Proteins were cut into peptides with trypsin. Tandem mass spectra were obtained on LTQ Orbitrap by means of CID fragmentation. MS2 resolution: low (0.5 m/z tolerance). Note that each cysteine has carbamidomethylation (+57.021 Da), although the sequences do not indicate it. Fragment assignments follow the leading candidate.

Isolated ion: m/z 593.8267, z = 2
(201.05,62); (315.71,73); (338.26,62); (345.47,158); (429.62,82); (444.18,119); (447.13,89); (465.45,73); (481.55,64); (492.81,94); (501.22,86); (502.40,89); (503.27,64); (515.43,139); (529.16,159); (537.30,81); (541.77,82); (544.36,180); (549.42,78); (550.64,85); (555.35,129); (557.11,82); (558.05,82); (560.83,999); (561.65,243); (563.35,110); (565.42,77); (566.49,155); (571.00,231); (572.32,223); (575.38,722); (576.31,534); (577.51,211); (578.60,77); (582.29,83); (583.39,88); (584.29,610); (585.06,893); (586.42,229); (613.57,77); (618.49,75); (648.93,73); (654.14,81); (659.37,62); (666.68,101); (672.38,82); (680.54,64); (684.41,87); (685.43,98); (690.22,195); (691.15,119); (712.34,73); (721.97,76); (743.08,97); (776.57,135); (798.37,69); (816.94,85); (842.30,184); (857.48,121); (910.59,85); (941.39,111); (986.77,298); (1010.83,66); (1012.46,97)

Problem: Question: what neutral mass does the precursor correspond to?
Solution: 1185.639 Da, calculated as (m/z − 1.00728) × 2.

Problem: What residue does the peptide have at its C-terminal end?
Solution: R, arginine.

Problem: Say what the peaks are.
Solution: 201.05 [b(2)], 345.47 [y(3)], 444.18 [y(4)], 502.40 [b(5)], 515.43 [y(5)], 544.36 [y(11)^2], 583.39 [b(6)-H2O], 585.06 [parent-H2O^2], 586.42 [y(6)], 672.38 [b(7)], 685.43 [y(7)], 842.30 [b(9)], 857.48 [y(9)], 941.39 [b(10)], 986.77 [y(10)], 1012.46 [b(11)]

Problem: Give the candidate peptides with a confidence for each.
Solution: VTEGDVAAVVAR
Estimated confidence: 99%
Lower-ranked matches: none close

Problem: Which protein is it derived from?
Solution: Heat shock protein 100 (HSP100, P31543), residues 529 to 540.